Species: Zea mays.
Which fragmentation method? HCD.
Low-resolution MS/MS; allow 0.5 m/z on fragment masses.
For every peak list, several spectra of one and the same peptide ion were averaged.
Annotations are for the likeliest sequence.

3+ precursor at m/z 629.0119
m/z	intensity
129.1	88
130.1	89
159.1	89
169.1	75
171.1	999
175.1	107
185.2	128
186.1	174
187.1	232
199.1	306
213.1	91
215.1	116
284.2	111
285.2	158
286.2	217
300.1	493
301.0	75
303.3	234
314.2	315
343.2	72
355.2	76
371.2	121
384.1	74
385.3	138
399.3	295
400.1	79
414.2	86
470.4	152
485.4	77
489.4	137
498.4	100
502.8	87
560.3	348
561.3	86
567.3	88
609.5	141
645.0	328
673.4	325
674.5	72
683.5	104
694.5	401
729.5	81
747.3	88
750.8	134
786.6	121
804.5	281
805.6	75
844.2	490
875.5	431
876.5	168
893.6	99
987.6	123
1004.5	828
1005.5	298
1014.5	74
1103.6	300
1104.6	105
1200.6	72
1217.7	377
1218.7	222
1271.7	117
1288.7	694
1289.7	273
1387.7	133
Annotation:
171.1,a2
1004.5,y9
1288.7,y12
844.2,y16(2+)
875.5,y8
694.5,y13(2+)
1217.7,y11
560.3,y5
645.0,y12(2+)
673.4,y6
314.2,b3
199.1,b2
1103.6,y10
1005.5,y9 13C
804.5,y7
1289.7,y12 13C
303.3,y2
1218.7,y11 13C
286.2,a3 or y2-NH3
876.5,y8 13C
285.2,y2-H2O
470.4,a5
609.5,y11(2+)
385.3,b4
489.4,y4
750.8,y14(2+)
1387.7,y13
786.6,y15(2+)
1104.6,y10 13C
498.4,b5
893.6,y17(2+)
130.1,y1-NH3
129.1,y1-H2O
502.8,y9(2+)
561.3,y5 13C
805.6,y7 13C
1200.6,y11-NH3
674.5,y6 13C
Peptide call: VVDALVANVEAMIAADRK
Confidence in the match: almost certain, 99%
Elemental formula: C81H141N23O26S
Share of listed intensity explained: 75%
Bonds covered: 15 of 17
Stretches of unproven order: A15-D16, R17-K18